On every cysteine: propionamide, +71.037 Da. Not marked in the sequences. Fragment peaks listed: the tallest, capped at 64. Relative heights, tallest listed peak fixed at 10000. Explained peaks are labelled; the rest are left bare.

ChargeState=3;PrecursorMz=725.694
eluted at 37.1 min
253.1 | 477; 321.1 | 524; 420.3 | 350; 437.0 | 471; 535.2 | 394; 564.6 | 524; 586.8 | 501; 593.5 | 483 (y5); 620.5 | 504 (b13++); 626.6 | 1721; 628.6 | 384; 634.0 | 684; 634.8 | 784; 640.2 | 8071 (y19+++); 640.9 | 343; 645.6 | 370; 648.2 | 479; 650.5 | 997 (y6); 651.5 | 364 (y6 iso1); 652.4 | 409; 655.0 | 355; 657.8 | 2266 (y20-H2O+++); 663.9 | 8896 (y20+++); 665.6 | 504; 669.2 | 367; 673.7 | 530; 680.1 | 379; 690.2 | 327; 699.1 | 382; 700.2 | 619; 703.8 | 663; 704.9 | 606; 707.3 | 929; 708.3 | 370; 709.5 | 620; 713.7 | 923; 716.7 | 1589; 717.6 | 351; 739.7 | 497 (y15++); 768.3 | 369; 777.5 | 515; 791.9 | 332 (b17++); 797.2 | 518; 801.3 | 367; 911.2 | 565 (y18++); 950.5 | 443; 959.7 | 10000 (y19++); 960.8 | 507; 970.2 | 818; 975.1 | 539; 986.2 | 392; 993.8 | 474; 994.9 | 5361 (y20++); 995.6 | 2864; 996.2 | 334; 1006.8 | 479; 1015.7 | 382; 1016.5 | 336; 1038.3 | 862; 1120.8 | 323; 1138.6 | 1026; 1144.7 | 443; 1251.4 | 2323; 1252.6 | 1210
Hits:
1. SVAPVEDVKGEAGTNAGGM[Oxidation]LEK | 90%
Modifications: oxidation on M19
Calculated mass: 2174.0525 Da
Share of listed intensity explained: 53%
Backbone bonds with an ion: 7 of 21
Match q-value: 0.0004
Protein match: Diol dehydratase reactivase subunit alpha (CPZ25_010705, A0A4P9CAF4)
Position in protein: 288-309
Protein's organism: Eubacterium maltosivorans
Observed mass: 2174.060 Da

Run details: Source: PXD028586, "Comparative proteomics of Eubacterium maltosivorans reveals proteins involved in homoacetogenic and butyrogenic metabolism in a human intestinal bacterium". The biological material was derived from Eubacterium maltosivorans. Sample conditions: material: cells; time: late exponential phase. Digest: trypsin. Precursors were fragmented using CID; instrument: LTQ Orbitrap. Fragment masses are of low resolution, good to about 0.5 m/z.